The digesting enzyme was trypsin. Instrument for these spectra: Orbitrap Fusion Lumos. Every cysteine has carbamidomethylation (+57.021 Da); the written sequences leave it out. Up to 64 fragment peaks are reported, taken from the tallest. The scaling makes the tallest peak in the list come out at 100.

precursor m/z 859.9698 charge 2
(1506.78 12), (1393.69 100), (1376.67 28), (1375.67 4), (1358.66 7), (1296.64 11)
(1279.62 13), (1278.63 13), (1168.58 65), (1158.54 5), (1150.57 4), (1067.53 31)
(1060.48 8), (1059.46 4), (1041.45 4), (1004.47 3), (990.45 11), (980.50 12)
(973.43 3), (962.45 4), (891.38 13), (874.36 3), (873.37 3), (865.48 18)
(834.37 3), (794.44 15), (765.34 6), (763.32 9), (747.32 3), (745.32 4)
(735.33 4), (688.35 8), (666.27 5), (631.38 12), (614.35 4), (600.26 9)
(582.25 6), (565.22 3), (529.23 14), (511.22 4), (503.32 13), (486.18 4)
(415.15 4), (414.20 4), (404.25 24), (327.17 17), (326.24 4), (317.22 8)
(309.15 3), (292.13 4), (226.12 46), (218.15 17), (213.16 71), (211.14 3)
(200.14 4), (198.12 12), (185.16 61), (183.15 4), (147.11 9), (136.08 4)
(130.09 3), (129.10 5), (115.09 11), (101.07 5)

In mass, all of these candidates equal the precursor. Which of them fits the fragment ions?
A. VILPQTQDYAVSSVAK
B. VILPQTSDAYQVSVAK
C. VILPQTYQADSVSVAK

VILPQTSDAYQVSVAK, labeled B.

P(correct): 0.99
Matched peaks: 147.11 is y1; 218.15 is y2; 317.22 is y3; 404.25 is y4; 503.32 is y5; 631.38 is y6; 794.44 is y7; 865.48 is y8; 980.50 is y9; 1067.53 is y10; 1168.58 is y11; 1296.64 is y12; 1393.69 is y13; 1506.78 is y14; 213.16 is b2; 326.24 is b3; 129.10 is y1-18; 130.09 is y1-17; 200.14 is y2-18; 614.35 is y6-17; 1150.57 is y11-18; 1278.63 is y12-18; 1279.62 is y12-17; 1375.67 is y13-18; 1376.67 is y13-17; 688.35 is y13-18^2; 185.16 is a2; 183.15 is internal LP-28; 198.12 is internal PQ-28; 211.14 is internal LP; 226.12 is internal PQ; 292.13 is internal YQ; 309.15 is internal PQT-18; 327.17 is internal PQT; 414.20 is internal PQTS; 529.23 is internal PQTSD; 600.26 is internal PQTSDA; 101.07 is immonium Q; 136.08 is immonium Y